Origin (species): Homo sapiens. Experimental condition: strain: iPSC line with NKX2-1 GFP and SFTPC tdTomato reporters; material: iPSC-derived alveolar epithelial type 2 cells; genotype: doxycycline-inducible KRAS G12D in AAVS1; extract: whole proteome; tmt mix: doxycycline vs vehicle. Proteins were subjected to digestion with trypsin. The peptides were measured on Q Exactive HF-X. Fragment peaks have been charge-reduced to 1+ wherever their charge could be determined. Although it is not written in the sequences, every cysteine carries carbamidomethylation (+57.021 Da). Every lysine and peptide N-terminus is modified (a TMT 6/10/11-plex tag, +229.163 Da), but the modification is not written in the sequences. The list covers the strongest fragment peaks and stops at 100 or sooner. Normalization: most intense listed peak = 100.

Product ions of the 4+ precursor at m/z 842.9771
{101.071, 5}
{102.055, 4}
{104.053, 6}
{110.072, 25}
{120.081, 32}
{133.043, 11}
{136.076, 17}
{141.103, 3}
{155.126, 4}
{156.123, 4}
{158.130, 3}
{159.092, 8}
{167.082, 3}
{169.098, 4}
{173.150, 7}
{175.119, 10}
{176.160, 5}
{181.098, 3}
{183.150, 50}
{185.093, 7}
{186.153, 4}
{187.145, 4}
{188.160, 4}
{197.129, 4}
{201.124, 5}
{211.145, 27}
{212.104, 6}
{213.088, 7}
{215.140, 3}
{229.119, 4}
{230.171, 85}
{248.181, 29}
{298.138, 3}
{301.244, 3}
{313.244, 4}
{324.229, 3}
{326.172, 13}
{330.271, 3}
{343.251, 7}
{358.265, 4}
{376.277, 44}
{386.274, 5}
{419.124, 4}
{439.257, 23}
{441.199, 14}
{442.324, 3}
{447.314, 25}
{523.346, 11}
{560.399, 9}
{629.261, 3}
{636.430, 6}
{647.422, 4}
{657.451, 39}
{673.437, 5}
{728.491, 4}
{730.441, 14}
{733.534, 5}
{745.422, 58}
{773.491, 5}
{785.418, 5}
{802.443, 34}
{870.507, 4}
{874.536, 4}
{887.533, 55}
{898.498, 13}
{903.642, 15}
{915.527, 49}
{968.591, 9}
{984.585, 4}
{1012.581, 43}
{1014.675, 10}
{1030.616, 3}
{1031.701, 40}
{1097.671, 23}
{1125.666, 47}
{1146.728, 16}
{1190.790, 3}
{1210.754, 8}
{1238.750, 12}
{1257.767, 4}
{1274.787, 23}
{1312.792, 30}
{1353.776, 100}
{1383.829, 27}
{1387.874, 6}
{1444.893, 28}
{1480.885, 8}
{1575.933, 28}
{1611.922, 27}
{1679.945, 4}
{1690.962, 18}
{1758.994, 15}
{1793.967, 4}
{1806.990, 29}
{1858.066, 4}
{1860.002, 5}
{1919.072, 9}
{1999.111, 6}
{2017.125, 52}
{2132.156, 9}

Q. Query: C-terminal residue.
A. K, lysine.

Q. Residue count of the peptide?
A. 24 residues.

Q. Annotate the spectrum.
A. 376.277 -> y1 | 733.534 -> y2 | 903.642 -> y4 | 1031.701 -> y5 | 1146.728 -> y6 | 1274.787 -> y7 | 1387.874 -> y8 | 1444.893 -> y9 | 1575.933 -> y10 | 1690.962 -> y11 | 1919.072 -> y13 | 386.274 -> b1 | 745.422 -> b4 | 802.443 -> b5 | 915.527 -> b6 | 1012.581 -> b7 | 1125.666 -> b8 | 1238.750 -> b9 | 1353.776 -> b10 | 1793.967 -> b14 | 358.265 -> y1-18 | 1014.675 -> y5-17 | 1257.767 -> y7-17 | 1999.111 -> y14-17 | 785.418 -> b5-17 | 898.498 -> b6-17 | 887.533 -> a6 | 984.585 -> a7 | 1097.671 -> a8 | 1210.754 -> a9 | 183.150 -> IP-28 internal | 185.093 -> PD-28 internal | 201.124 -> LD-28 internal | 211.145 -> IP internal | 213.088 -> PD internal | 229.119 -> LD internal | 324.229 -> IPL internal | 326.172 -> LDP internal | 419.124 -> DDMG internal | 439.257 -> PLLD internal | 441.199 -> DPID internal | 629.261 -> PIDDMG internal | 101.071 -> imm(Q) | 104.053 -> imm(M) | 120.081 -> imm(F) | 230.171 -> whole tag

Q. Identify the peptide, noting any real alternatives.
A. RFPDGIPLLDPIDDMGIQDQGLKK
Match probability: 0.99

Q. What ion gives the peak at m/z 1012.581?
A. m/z 1012.581 is identified as b7, representing the first 7 residues (RFPDGIP), charge 1+.